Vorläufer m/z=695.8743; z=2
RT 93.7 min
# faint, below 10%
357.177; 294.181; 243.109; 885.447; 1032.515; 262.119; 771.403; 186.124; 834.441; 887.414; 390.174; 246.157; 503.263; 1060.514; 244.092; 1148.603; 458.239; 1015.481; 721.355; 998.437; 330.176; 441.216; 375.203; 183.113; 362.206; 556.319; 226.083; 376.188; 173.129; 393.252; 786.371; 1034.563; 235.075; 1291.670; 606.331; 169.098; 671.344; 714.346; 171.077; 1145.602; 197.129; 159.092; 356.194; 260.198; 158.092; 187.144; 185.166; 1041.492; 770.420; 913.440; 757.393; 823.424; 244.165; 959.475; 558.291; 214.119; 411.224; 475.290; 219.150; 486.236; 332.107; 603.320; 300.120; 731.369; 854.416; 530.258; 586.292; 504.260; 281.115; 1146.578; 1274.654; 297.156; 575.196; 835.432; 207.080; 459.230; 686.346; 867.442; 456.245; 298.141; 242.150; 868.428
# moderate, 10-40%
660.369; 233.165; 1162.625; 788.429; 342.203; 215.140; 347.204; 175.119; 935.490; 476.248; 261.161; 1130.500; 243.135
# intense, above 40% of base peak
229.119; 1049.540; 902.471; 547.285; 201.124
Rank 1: unknown
Measured neutral mass: 1389.734 Da

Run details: For digestion, trypsin was used. MS/MS acquired on Q Exactive.